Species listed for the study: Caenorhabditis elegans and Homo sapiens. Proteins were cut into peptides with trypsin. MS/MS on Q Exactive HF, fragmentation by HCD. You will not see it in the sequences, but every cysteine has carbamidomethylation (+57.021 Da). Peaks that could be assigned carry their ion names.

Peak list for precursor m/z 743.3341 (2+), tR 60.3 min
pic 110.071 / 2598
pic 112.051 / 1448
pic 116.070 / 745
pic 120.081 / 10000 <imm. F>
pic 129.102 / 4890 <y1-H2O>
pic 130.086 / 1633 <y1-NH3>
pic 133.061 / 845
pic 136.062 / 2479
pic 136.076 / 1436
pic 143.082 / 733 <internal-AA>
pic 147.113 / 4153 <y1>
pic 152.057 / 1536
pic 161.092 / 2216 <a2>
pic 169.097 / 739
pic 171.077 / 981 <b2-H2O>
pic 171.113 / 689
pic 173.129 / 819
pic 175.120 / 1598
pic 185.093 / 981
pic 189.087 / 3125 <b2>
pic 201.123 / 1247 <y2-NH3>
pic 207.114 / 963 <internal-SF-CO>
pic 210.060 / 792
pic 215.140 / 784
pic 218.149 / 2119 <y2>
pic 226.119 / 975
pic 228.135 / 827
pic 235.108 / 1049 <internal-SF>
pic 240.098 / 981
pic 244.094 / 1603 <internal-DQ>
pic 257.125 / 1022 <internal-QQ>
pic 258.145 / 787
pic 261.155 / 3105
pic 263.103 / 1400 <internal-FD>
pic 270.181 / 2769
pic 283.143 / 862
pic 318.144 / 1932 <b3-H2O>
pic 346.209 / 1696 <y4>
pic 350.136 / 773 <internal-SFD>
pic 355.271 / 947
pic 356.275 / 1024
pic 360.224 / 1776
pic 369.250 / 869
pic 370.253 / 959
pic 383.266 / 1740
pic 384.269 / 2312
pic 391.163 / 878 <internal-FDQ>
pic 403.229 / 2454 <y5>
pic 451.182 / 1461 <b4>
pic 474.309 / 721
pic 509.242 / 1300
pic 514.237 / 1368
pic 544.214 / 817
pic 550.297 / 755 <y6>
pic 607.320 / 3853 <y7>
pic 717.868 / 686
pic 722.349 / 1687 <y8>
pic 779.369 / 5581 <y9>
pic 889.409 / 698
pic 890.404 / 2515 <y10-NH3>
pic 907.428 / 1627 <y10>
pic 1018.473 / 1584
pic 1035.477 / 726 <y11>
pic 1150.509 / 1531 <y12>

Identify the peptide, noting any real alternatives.
TSFDQQGN(+0.98)GFGGAAK
Assignment confidence: 0.99

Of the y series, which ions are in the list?
y1, y2, y4, y5, y6, y7, y8, y9, y10, y11 and y12.